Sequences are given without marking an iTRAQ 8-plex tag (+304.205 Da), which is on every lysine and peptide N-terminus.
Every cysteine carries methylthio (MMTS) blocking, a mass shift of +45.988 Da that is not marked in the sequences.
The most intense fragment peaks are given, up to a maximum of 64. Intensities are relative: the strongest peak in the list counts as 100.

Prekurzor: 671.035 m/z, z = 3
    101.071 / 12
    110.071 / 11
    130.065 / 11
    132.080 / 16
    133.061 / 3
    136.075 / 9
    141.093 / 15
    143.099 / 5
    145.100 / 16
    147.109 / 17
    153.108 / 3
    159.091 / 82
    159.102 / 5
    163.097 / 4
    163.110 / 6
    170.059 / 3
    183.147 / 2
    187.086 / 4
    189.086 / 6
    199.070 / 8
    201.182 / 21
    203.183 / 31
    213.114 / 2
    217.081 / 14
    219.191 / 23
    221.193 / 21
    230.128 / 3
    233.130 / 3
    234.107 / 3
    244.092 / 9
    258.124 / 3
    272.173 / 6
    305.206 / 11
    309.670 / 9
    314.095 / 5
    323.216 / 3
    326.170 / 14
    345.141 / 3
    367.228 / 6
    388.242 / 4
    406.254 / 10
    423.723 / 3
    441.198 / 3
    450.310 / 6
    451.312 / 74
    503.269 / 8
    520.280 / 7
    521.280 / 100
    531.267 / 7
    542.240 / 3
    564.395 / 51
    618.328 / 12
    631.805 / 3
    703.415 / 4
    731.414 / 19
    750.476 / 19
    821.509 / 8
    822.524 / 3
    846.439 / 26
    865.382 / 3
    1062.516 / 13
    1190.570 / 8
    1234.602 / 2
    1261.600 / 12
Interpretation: TDPLDTDQAWLK (very high, 99%)
Modifications: only the fixed ones; Chemical formula: C76[13C]14H143N21[15N]2O28; Theoretical neutral mass: 2010.0883 Da; Matched intensity: 58%; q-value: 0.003; Neutral mass: 2010.083 Da; Specificity: one end was not made by the enzyme; Order not shown by the fragments: T6-D7
Identified fragments:
b2	521.280
imm(W)	159.091
y1	451.312
y2	564.395
b5	846.439
y3	750.476
b4	731.414
b7	1062.516
b3	618.328
imm(Q)	101.071
b9	1261.600
whole tag	305.206
b1	406.254
int DQ	244.092
b2-H2O	503.269
y4	821.509
b8	1190.570
y3-NH3++	367.228
a4	703.415
int PLDTD	542.240

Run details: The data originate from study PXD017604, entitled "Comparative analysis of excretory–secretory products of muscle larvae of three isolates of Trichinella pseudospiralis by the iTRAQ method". The origin of the sample is Trichinella pseudospiralis. Excretory-secretory products of muscle larvae from three geographic isolates of Trichinella pseudospiralis (Russia, USA, Australia) were compared by iTRAQ-based quantitative proteomics. Each isolate was labelled with two iTRAQ channels, and all six were pooled, so every run holds all isolates. ES proteins digested enzymatically, labelled with iTRAQ (113/117 USA, 114/118 AUS, 115/119 RUS), pooled and fractionated; LC-MS/MS on Q Exactive. The sample: material: excretory-secretory products of muscle larvae; time: muscle larva stage; isolates mixed: USA, Australia, Russia (2 channels each). enzyme=trypsin. Instrument = Q Exactive.